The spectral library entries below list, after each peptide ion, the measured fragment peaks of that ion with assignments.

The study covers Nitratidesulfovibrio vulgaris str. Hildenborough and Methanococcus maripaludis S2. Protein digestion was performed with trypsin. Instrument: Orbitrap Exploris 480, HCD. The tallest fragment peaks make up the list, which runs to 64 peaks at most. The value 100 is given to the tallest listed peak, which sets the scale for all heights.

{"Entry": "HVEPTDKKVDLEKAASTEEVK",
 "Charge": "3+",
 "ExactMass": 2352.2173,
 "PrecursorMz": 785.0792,
 "peak_list": [[110.071,45,"immonium H"],[129.102,19,"y1-H2O"],[130.087,7,"y1-NH3"],[147.113,19,"y1"],[209.140,72,"a2"],[237.135,100,"b2"],[246.182,23,"y2"],[348.168,44,"b3-H2O"],[366.178,30,"b3"],[375.224,6,"y3"],[468.252,10,"b8²⁺"],[517.785,16,"b9²⁺"],[575.298,15,"b10²⁺"],[602.827,7,"y11²⁺"],[605.316,5,"y5"],[631.843,14,"b11²⁺"],[660.339,10,"y12²⁺"],[663.358,6,"y18³⁺"],[679.303,23,"b6"],[692.348,14,"y6"],[696.364,26,"b12²⁺"],[700.365,27],[703.357,20],[709.872,9,"y13²⁺"],[736.383,6],[739.399,6,"y20³⁺"],[739.734,9,"y20³⁺ isotope"],[759.362,8],[760.413,21,"b13²⁺"],[763.384,21,"y7"],[773.926,6,"y14²⁺"],[774.420,8,"y14²⁺ isotope"],[779.083,18,"precursor-H2O³⁺"],[786.924,6,"b14-H2O²⁺"],[795.926,13,"b14²⁺"],[807.406,8,"b7"],[831.441,9,"b15²⁺"],[831.954,7],[834.423,37,"y8"],[837.969,23,"y15²⁺"],[921.973,5],[936.487,5],[962.519,22,"y9"],[977.004,5],[985.524,6,"y18-H2O²⁺"],[986.021,13,"y18-NH3²⁺"],[990.021,7,"b18²⁺"],[994.534,77,"y18²⁺"],[1026.557,6],[1041.049,6],[1050.058,47,"y19-H2O²⁺"],[1054.540,28,"b19²⁺"],[1055.516,13],[1059.061,82,"y19²⁺"],[1060.041,35],[1060.520,9],[1091.562,17,"y10"],[1104.072,14,"b20²⁺"],[1104.556,18],[1108.595,26,"y20²⁺"],[1149.604,5,"b10"],[1204.644,12,"y11"],[1319.672,12,"y12"],[1418.737,9,"y13"]]}
Est. probability: 99%

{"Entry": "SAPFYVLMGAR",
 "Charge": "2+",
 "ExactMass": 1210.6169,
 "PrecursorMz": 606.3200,
 "peak_list": [[104.054,3,"immonium M"],[110.072,3],[118.069,38],[120.081,8,"immonium F"],[129.103,14],[131.082,15,"a2"],[136.076,14,"immonium Y"],[143.119,17],[147.114,3],[157.135,3],[159.077,6,"b2"],[171.115,3],[173.093,4],[173.130,2],[175.120,8,"y1"],[189.106,14],[200.141,3],[201.124,6],[217.103,14],[217.135,47,"internal PF-CO"],[217.161,2],[245.130,37,"internal PF"],[249.160,3],[256.131,3,"b3"],[293.116,2],[303.179,12,"y3"],[308.126,4],[314.172,2],[318.149,3],[330.133,5],[346.145,49],[377.254,3],[381.252,3],[385.187,3,"b4-H2O"],[403.198,3,"b4"],[408.193,24,"internal PFY"],[422.157,2],[431.234,5],[434.221,22,"y4"],[459.229,11],[479.263,5],[507.262,9,"internal PFYV"],[515.290,2],[527.283,31,"y9²⁺"],[547.304,42,"y5"],[548.323,5],[557.376,5],[620.344,4,"internal PFYVL"],[646.374,50,"y6"],[656.453,4],[699.346,2],[753.502,91],[781.441,2],[809.438,100,"y7"],[824.955,5],[866.589,13],[940.548,4],[956.507,47,"y8"],[966.502,2],[995.632,19],[1029.570,12],[1053.562,25,"y9"],[1066.667,39],[1157.677,2]]}
Est. probability: 99%

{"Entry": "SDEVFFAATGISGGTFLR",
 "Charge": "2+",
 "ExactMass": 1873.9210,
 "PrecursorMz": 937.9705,
 "peak_list": [[101.072,14],[102.055,17,"immonium E"],[104.053,24],[110.072,24],[120.081,49,"immonium F"],[129.103,100],[136.076,59],[157.134,12],[175.120,38,"y1"],[185.130,11],[186.088,14],[201.125,13,"internal IS"],[203.067,30,"b2"],[212.103,12],[229.121,12,"internal EV"],[233.166,13],[240.135,11],[244.166,13],[332.111,80,"b3"],[344.148,10,"internal DEV"],[403.188,15],[431.180,42,"b4"],[479.168,10],[533.231,13],[541.251,10],[550.256,12,"a5"],[578.246,20,"b5"],[596.774,53],[601.275,10],[649.285,10],[650.370,30,"y6"],[662.292,41],[672.329,19],[722.406,36],[728.295,11],[737.398,68,"y7"],[756.324,12],[756.829,12],[792.414,12],[796.359,12,"b7"],[819.399,23],[820.364,33],[822.375,12],[850.491,21,"y8"],[855.874,28],[907.505,88,"y9"],[924.467,12],[929.483,11],[956.459,15],[959.519,10],[961.510,21],[1007.456,10,"b10-H2O"],[1008.551,79,"y10"],[1029.953,11],[1039.511,11],[1057.509,16],[1079.588,97,"y11"],[1114.597,10],[1132.604,11],[1150.627,91,"y12"],[1185.618,12],[1297.696,63,"y13"],[1444.766,45,"y14"],[1446.741,10]]}
Est. probability: 99%